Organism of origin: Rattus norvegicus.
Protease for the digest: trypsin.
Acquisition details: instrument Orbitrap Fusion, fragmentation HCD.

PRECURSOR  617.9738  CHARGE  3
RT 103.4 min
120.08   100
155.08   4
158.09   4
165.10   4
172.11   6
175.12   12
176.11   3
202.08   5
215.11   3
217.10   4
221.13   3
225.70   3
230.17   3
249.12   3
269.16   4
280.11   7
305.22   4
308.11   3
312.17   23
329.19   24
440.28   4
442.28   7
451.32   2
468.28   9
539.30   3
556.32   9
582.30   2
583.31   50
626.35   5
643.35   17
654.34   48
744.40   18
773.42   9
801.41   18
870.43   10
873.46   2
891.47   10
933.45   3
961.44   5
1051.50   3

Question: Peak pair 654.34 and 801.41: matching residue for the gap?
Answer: The spacing comes out at 147.07. That corresponds to phenylalanine (F), residue mass 147.07.

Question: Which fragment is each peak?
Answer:
- y1, 175.12
- y3, 329.19
- y3^2, 165.10
- y4, 442.28
- y5, 556.32
- y6, 643.35
- y7, 744.40
- y8, 891.47
- y9, 1051.50
- b1, 468.28
- b2, 583.31
- b3, 654.34
- b4, 801.41
- b5, 961.44
- y1-NH3, 158.09
- y2-NH3, 215.11
- y3-NH3, 312.17
- y5-NH3, 539.30
- y8-H2O, 873.46
- a1, 440.28
- a3, 626.35
- a4, 773.42
- a5, 933.45
- int. PG, 155.08
- int. SN, 202.08
- int. FT-CO, 221.13
- int. FT, 249.12
- int. FC[Carbamidomethyl]-CO, 280.11
- int. FC[Carbamidomethyl], 308.11
- imm. F, 120.08
- cleaved tag, 305.22

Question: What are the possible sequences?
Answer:
1. [TMTpro]-YDAFC[Carbamidomethyl]FTSNLPGR (99%)

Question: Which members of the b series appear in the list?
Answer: b1, b2, b3, b4 and b5.

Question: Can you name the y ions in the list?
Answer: y1, y3, y4, y5, y6, y7, y8 and y9.

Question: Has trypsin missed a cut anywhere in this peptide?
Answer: No missed cleavages.